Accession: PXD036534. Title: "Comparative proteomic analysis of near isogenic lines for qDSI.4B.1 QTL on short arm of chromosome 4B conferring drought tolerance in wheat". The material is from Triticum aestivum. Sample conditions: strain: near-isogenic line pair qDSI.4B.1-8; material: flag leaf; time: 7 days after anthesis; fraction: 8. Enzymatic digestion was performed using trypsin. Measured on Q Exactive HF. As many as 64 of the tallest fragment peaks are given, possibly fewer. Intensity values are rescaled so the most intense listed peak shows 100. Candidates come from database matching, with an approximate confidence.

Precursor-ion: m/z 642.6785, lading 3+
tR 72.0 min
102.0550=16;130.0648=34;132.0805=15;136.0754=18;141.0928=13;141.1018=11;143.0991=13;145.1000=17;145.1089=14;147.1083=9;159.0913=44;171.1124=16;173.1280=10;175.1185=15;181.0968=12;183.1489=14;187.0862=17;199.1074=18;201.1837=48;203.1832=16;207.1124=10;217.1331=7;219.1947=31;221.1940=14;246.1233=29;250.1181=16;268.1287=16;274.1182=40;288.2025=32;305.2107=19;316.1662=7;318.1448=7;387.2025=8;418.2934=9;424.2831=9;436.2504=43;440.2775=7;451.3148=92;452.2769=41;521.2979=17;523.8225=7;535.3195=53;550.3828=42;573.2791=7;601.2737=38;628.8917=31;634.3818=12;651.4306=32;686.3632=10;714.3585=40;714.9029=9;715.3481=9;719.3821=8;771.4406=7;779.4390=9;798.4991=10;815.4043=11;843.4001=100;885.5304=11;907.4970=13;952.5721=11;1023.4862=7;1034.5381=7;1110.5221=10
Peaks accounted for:
y1 +K(+304.21): 451.3148
y2 +V: 550.3828
y3 +T: 651.4306
y4 +F: 798.4991
y5 +S: 885.5304
b1 +(+304.21)-F: 452.2769
b2 +C(+45.99): 601.2737
b3 +L: 714.3585
b4 +E: 843.4001
b6-H2O: 1023.4862
b7-H2O: 1110.5221
a1: 424.2831
a2: 573.2791
a3: 686.3632
a4: 815.4043
imm(E): 102.0550
cleaved tag: 305.2107
Hits: {"(+304.21)-FC(+45.99)LEPTSFTVK(+304.21)": "almost certain, 99%"}
Calculated monoisotopic mass: 1925.0252 Da
Intensity explained: 38%
Order not fixed by the main ion series: P5-T6